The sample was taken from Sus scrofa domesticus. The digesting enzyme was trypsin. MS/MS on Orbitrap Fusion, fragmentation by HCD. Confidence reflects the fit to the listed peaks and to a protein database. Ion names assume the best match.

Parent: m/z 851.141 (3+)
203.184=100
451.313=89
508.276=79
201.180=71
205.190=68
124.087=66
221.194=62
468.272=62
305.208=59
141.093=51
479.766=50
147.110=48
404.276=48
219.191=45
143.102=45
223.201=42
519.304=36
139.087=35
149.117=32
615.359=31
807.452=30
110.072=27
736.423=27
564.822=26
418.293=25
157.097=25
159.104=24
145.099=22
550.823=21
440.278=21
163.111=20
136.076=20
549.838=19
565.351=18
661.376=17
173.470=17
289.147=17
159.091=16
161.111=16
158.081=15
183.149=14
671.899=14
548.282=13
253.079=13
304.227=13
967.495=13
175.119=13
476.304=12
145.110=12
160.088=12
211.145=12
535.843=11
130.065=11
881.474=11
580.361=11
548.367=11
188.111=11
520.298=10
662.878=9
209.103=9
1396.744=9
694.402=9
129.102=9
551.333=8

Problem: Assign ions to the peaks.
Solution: {"y1": 451.313, "y2": 565.351, "y3": 694.402, "y6": 967.495, "b1": 404.276, "b2": 519.304, "b3 2+": 476.304, "b4 2+": 549.838, "b5 2+": 615.359, "b6 2+": 671.899, "b7 2+": 736.423, "tag ion": 305.208}

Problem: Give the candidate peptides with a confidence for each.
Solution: (itraq8)-VDK(itraq8)FMIELDGTENK(itraq8), probability 0.99